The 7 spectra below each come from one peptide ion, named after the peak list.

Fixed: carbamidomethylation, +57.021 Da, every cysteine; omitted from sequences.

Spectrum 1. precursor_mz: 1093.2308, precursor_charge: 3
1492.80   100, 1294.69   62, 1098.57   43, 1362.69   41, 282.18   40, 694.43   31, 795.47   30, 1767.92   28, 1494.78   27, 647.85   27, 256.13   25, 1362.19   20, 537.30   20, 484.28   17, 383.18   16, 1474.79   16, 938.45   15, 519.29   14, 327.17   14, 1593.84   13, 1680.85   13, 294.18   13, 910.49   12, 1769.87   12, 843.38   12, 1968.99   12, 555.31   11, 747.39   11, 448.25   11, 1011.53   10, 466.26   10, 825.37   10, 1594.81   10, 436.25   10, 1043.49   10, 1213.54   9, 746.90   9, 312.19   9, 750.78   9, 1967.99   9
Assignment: ATTPIAPGVESASQSISSTPTPVSTDTPLHTVK
Estimated probability: 0.90
Chemical formula: C141H233N37O52
Precursor mass error: -0.6 ppm
Species: Saccharomyces cerevisiae
Residues the ladder does not order: A1-I5, P7-Q14, S15-I16, P20-T21, P22-V23, P28-K33
Peak labels: y6 = 694.43, y7 = 795.47, y8 = 910.49, y9 = 1011.53, y10 = 1098.57, y12 = 1294.69, y12++ = 647.85, y14 = 1492.80, y14++ = 746.90, y15 = 1593.84, y16 = 1680.85, y17 = 1767.92, y19 = 1967.99, y27++ = 1362.19, b5 = 484.28, b6 = 555.31, y14-H2O = 1474.79, y32-H2O++ = 1594.81, b3-H2O = 256.13, b5-H2O = 466.26, b6-H2O = 537.30, int PIA = 282.18, int TPI-H2O = 294.18, int TPI = 312.19, int PIAPG = 436.25, y14++ isotope = 747.39, y27++ isotope = 1362.69, y19 isotope = 1968.99

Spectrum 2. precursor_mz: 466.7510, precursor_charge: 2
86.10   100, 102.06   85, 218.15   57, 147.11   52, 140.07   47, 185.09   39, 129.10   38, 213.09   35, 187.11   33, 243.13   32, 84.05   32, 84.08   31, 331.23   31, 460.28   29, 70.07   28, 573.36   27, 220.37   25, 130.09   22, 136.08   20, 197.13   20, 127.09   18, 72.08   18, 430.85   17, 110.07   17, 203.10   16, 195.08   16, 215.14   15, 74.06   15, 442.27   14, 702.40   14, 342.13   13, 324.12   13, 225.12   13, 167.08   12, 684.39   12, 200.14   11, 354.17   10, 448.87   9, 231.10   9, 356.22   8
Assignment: ETELELAK
Estimated probability: 0.99
Chemical formula: C40H69N9O16
Precursor mass error: +1.3 ppm
Species: Saccharomyces cerevisiae
Residues the ladder does not order: E1-T2
Peak labels: y1 = 147.11, y2 = 218.15, y3 = 331.23, y4 = 460.28, y5 = 573.36, y6 = 702.40, b2 = 231.10, y1-H2O = 129.10, y1-NH3 = 130.09, y2-H2O = 200.14, y4-H2O = 442.27, y6-H2O = 684.39, b2-H2O = 213.09, b3-H2O = 342.13, a1 = 102.06, a2 = 203.10, int EL-CO = 215.14, int EL-H2O = 225.12, int EL = 243.13, int LEL = 356.22, Imm-T = 74.06, Imm-E-H2O = 84.05, Imm-K-NH3 = 84.08, Imm-L/I = 86.10

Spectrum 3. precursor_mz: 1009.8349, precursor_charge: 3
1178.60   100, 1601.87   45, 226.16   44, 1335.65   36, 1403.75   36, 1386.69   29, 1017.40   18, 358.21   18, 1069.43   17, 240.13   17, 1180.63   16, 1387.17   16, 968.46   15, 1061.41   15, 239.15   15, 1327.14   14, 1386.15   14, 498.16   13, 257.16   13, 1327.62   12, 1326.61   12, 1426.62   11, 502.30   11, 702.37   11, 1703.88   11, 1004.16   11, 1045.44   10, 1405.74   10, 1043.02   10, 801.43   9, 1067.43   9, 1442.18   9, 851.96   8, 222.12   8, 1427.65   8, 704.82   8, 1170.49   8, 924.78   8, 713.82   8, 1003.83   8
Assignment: KQTPTEEESHSATPTPKPLSYSEVVER
Estimated probability: 0.90
Chemical formula: C130H207N35O48
Precursor mass error: -0.1 ppm
Species: Saccharomyces cerevisiae
Residues the ladder does not order: K1-Q2, P4-E8, S9-A12, P14-T15, P16-K17, P18-L19, S20-E23, V24-R27
Peak labels: y4 = 502.30, y8 = 968.46, y10 = 1178.60, y12 = 1403.75, y12++ = 702.37, y14 = 1601.87, y14++ = 801.43, y15++ = 851.96, y19++ = 1043.02, y24++ = 1335.65, y25++ = 1386.15, b2 = 257.16, b3 = 358.21, b13 = 1426.62, b13++ = 713.82, y24-NH3++ = 1327.14, b2-H2O = 239.15, b2-NH3 = 240.13, b13-H2O++ = 704.82, p-H2O+++ = 1003.83, p-NH3+++ = 1004.16, int PK = 226.16

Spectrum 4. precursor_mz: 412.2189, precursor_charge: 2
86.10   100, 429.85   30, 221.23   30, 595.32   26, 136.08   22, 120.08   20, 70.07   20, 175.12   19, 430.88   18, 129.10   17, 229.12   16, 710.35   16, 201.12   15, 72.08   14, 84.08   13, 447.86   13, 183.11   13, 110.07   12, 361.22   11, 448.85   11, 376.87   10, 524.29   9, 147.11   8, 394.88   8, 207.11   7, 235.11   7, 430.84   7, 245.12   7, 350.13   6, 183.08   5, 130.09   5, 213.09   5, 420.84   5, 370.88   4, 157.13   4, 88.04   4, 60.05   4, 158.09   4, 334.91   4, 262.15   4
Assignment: LDAYVSR
Estimated probability: 0.99
Chemical formula: C36H58N10O12
Precursor mass error: -0.4 ppm
Species: Saccharomyces cerevisiae
Residues the ladder does not order: none
Peak labels: y1 = 175.12, y2 = 262.15, y3 = 361.22, y4 = 524.29, y5 = 595.32, y6 = 710.35, b2 = 229.12, y1-NH3 = 158.09, y2-NH3 = 245.12, a2 = 201.12, int AY-CO = 207.11, int AY = 235.11, int DAY = 350.13, Imm-S = 60.05, Imm-V = 72.08, Imm-L/I = 86.10, Imm-D = 88.04, Imm-Y = 136.08

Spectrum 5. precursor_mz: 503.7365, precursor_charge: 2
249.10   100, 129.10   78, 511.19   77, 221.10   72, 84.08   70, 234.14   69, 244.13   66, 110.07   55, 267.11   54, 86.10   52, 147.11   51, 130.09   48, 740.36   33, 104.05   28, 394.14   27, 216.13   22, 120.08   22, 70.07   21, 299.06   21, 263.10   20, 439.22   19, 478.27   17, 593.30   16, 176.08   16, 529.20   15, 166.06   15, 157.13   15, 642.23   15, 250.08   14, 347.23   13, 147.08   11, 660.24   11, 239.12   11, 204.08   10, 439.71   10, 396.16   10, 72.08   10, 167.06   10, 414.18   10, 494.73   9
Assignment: EHFDMLSK
Estimated probability: 0.99
Chemical formula: C44H67N11O14S
Precursor mass error: -0.5 ppm
Species: Saccharomyces cerevisiae
Residues the ladder does not order: none
Peak labels: y1 = 147.11, y2 = 234.14, y3 = 347.23, y4 = 478.27, y5 = 593.30, y6 = 740.36, y7++ = 439.22, b2 = 267.11, b3 = 414.18, b4 = 529.20, b5 = 660.24, y1-H2O = 129.10, y1-NH3 = 130.09, y2-H2O = 216.13, b2-H2O = 249.10, b3-H2O = 396.16, b4-H2O = 511.19, b5-H2O = 642.23, a2 = 239.12, p-H2O++ = 494.73, int FD = 263.10, int FDM = 394.14, Imm-K-NH3 = 84.08, Imm-L/I = 86.10, Imm-M = 104.05, Imm-H = 110.07, Imm-F = 120.08

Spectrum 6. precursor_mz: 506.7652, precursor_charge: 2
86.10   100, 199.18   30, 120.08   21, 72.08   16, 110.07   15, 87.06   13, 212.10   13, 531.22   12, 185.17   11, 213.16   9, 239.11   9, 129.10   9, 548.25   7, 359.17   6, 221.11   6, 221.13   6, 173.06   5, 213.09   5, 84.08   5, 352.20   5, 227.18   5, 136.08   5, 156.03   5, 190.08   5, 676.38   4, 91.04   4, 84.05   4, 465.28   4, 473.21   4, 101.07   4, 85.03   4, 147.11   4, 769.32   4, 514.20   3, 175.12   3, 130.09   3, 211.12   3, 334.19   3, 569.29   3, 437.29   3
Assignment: TSMNPPPLR
Estimated probability: 0.90
Chemical formula: C43H73N13O13S
Precursor mass error: -1.3 ppm
Species: Saccharomyces cerevisiae
Residues the ladder does not order: T1-P5, P6-L8
Peak labels: y1 = 175.12, b5 = 531.22, y4-NH3 = 465.28, y6-NH3 = 676.38, b5-NH3 = 514.20, Imm-L/I = 86.10, Imm-N = 87.06

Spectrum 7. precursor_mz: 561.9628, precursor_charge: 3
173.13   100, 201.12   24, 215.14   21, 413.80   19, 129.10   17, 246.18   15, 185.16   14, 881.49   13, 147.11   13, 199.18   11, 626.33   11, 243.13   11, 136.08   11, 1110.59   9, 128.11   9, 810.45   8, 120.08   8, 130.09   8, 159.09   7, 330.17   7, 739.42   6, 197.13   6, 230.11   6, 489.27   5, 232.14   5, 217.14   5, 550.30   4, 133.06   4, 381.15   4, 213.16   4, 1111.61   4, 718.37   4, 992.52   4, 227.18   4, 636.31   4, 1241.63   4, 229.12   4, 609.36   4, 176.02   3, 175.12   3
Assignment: TVEIMTQAALHQDVK
Estimated probability: 0.99
Chemical formula: C72H122N20O24S
Precursor mass error: +0.2 ppm
Species: Saccharomyces cerevisiae
Residues the ladder does not order: T1-V2, T6-Q7, Q12-D13
Peak labels: y1 = 147.11, y2 = 246.18, y4 = 489.27, y5 = 626.33, y6 = 739.42, y7 = 810.45, y8 = 881.49, y10 = 1110.59, y11 = 1241.63, b2 = 201.12, b3 = 330.17, y1-H2O = 129.10, y1-NH3 = 130.09, y9-NH3 = 992.52, a2 = 173.13, int EI-CO = 215.14, int VE = 229.12, int TQ = 230.11, int EI = 243.13, int HQD = 381.15

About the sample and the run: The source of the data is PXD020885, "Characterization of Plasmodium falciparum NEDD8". Sample organism: Saccharomyces cerevisiae. The digestion used trypsin. MS/MS on Q Exactive HF, fragmentation by HCD.